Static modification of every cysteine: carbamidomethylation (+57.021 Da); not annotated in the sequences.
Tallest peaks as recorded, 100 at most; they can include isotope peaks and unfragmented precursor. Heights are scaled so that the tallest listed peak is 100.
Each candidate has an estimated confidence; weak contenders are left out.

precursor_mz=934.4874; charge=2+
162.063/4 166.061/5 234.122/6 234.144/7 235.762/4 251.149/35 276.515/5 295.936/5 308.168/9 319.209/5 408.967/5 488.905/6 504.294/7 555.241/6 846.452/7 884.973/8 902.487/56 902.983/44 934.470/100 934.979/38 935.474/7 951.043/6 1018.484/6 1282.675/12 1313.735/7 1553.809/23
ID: LHGLTPARPQELSSM(+15.99)SK - 0.90
Modified residues: oxidation on M15
Molecular formula: C79H134N24O26S
Error: -1.0 ppm
Intensity explained: 43%
Backbone bonds with an ion: 4 of 16
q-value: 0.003
Observed mass: 1866.960 Da
Peak labels: 234.144 is y2; 251.149 is b2; 308.168 is b3; 504.294 is b5-H2O; 555.241 is y5; 902.487 is p-CH4SO(2+); 902.983 is p-CH4SO(2+) 13C; 1282.675 is y12-CH4SO; 1313.735 is b12

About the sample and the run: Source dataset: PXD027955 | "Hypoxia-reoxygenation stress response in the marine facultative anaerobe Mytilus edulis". The sample material stems from Mytilus edulis. Sample conditions: material: digestive gland mitochondria; extract: phosphoprotein enrichment; treatment: normoxic control. The proteins underwent trypsin digestion. The instrument in this experiment was Q Exactive.